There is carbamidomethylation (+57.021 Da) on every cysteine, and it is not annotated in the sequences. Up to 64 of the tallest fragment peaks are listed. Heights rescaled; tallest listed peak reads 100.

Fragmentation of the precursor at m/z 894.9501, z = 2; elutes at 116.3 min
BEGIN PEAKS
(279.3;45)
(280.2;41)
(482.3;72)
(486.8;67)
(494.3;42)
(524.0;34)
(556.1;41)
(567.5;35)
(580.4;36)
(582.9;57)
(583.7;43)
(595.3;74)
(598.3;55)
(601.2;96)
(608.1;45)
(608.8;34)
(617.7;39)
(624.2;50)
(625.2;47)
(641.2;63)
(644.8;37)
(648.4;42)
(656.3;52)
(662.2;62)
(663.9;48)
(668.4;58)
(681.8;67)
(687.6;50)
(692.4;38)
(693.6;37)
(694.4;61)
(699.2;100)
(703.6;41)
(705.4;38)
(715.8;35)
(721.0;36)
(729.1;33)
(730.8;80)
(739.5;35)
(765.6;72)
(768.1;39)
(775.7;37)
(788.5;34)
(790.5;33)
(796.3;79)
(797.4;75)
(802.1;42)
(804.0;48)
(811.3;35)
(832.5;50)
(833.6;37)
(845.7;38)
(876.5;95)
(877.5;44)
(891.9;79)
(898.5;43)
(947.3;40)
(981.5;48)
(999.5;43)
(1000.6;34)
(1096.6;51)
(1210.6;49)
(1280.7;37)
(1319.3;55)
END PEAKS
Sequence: IDGPVISESTPIAETIM[Oxidation], 0.99
Formula: C77H129N17O29S | Monoisotopic mass: 1787.8863 Da | Precursor error: -0.4 ppm | Share of listed intensity explained: 16% | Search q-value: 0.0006 | Protein's organism: Homo sapiens | Observed mass: 1787.886 Da | Termini: one end was not made by the enzyme | Residues the ladder does not order: I1-V5, S7-E8, E14-T15, I16-M17
Fragment ions:
279.3 y2
482.3 b5
580.4 y5
595.3 b6
790.5 y7
811.3 b8
898.5 b9
999.5 b10
1000.6 b10 isotope
1096.6 b11
1280.7 b13

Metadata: Biological source: Homo sapiens. Recorded for this sample: strain: HEK293 Flp-In T-REx; material: centrosome-nucleus complexes; extract: streptavidin pull-down (BioID). The digest was prepared with trypsin. Which instrument and fragmentation? Orbitrap Fusion and CID. Fragment m/z values are accurate only to about 0.5.